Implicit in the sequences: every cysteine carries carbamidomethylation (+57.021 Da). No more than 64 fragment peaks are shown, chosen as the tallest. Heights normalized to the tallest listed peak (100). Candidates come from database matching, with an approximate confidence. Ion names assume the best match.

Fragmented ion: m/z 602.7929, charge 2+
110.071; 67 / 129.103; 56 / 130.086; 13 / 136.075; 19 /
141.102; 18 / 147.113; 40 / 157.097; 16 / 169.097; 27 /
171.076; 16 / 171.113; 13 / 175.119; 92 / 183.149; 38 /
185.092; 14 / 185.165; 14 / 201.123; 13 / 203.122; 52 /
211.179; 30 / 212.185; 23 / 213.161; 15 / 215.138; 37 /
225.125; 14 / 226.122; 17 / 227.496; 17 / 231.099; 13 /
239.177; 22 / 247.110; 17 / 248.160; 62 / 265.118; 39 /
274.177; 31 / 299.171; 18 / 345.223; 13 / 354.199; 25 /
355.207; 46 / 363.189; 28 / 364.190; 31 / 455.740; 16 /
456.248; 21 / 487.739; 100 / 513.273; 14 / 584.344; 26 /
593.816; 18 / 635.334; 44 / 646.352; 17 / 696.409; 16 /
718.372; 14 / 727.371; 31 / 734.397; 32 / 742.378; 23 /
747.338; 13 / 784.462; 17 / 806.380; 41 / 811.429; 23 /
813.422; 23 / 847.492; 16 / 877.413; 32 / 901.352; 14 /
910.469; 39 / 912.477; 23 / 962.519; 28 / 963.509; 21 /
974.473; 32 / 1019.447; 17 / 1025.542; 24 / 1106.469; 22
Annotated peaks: 147.113: y1 | 355.207: y3 | 696.409: y6 | 811.429: y7 | 912.477: y8 | 129.103: y1-H2O | 130.086: y1-NH3 | 265.118: a2 | 110.071: immonium H | 136.075: immonium Y
Top candidate: EYTDLEVAHK
Match confidence: high, 85%
Could also be: MVPAGM[Oxidation]GAGLER (very low, 5%)
Another sequence also explains some of the peaks.
Mods: none
Elemental formula: C53H81N13O19
Calculated monoisotopic mass: 1203.5772 Da
Precursor mass error: -4.9 ppm
Intensity explained: 19%
Cleavages seen: 5 of 9
Protein's organism: Bos taurus
Observed mass: 1203.571 Da

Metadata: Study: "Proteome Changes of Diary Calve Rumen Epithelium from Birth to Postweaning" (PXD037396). The analysed material came from Bos taurus. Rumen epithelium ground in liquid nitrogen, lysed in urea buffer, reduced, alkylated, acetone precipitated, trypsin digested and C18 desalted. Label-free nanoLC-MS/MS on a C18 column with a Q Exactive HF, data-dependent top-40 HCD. Experimental condition: strain: Holstein; material: rumen epithelium. The proteins were cleaved with trypsin. The fragmentation method was HCD, and the measurements were made on Q Exactive HF.